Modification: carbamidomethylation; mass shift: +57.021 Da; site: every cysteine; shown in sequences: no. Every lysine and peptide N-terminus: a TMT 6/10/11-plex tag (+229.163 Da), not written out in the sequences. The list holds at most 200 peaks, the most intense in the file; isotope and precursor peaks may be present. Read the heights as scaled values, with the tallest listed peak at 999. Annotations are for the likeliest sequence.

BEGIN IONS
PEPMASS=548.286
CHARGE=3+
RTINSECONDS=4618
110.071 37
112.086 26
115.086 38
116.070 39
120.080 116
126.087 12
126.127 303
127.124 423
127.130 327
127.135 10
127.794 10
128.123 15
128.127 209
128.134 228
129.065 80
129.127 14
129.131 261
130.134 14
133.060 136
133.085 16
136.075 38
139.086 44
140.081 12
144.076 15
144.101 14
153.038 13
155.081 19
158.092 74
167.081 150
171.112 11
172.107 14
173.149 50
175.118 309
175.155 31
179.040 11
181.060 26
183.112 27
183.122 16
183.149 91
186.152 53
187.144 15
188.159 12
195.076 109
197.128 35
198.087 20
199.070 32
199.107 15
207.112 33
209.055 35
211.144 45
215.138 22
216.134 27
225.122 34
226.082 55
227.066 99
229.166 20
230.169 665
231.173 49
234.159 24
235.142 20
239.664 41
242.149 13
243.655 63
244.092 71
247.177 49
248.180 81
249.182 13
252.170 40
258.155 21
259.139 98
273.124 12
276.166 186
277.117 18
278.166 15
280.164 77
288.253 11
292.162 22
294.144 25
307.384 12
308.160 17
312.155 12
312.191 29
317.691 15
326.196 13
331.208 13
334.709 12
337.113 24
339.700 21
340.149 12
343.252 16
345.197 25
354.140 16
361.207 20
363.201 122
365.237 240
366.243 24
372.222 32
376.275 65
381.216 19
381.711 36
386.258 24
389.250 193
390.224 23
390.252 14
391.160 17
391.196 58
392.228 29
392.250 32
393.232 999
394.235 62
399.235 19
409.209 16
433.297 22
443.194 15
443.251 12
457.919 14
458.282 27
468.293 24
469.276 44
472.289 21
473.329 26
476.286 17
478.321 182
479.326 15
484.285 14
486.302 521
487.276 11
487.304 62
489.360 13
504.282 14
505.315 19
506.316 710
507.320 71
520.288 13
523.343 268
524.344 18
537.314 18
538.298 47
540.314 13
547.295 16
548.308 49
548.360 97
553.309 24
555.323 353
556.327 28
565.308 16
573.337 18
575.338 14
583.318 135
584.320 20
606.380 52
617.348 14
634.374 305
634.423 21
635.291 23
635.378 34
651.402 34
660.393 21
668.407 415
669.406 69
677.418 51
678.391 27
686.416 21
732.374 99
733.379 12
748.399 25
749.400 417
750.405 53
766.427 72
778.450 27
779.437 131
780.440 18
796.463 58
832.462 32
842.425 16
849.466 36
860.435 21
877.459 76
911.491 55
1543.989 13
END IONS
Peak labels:
* 175.118 = y1 +R
* 276.166 = y2 +T
* 389.250 = y3 +L
* 486.302 = y4 +P
* 243.655 = y4^2
* 393.232 = b1 +Y
* 506.316 = b2 +L
* 634.374 = b3 +Q
* 749.400 = b4 +D
* 877.459 = b5 +Q
* 158.092 = y1-NH3
* 258.155 = y2-H2O
* 259.139 = y2-NH3
* 372.222 = y3-NH3
* 468.293 = y4-H2O
* 469.276 = y4-NH3
* 235.142 = y4-NH3^2
* 555.323 = y5-H3PO4
* 635.291 = y5-H2O
* 278.166 = y5-H3PO4^2
* 668.407 = y6-H3PO4
* 334.709 = y6-H3PO4^2
* 796.463 = y7-H3PO4
* 911.491 = y8-H3PO4
* 617.348 = b3-NH3
* 732.374 = b4-NH3
* 860.435 = b5-NH3
* 365.237 = a1
* 478.321 = a2
* 606.380 = a3
* 849.466 = a5
* 183.149 = internal PL-CO
* 187.144 = internal LT-CO
* 197.128 = internal LT-H2O
* 211.144 = internal PL
* 215.138 = internal LT
* 242.149 = internal LQ
* 244.092 = internal QD
* 312.191 = internal PLT
* 112.086 = Imm-R-NH3
* 136.075 = Imm-Y
* 230.169 = intact tag
* 126.127 = reporter
* 127.124 = reporter
* 127.130 = reporter
* 127.135 = reporter
* 128.123 = reporter
* 128.127 = reporter
* 128.134 = reporter
* 129.127 = reporter
* 129.131 = reporter
* 130.134 = reporter
* 231.173 = intact tag+i
* 366.243 = a1+i
* 390.252 = y3+i
* 394.235 = b1+i
* 479.326 = a2+i
* 487.304 = y4+i
* 507.320 = b2+i
* 556.327 = y5-H3PO4+i
* 635.378 = b3+i
* 669.406 = y6-H3PO4+i
* 733.379 = b4-NH3+i
* 750.405 = b4+i
ID: YLQDQLS[Phospho]PLTR - 0.99
Formula: C67[13C]4H117N17[15N]O24P
Theoretical neutral mass: 1641.8330 Da
Matched intensity: 69%
Backbone bonds with an ion: 9 of 10
Precursor neutral mass: 1641.836 Da
Order not shown by the fragments: L6-S7

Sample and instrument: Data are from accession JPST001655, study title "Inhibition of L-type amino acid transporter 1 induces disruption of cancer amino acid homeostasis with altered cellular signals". Sample source (organism): Homo sapiens. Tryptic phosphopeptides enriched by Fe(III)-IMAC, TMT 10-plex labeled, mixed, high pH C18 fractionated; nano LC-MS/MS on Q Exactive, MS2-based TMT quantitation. Experimental condition: material: biliary tract cancer cells; strain: KKU-100; time: 15 min; extract: Fe(III)-IMAC phosphopeptide enrichment. Protease used: trypsin. The peptides were measured on Q Exactive.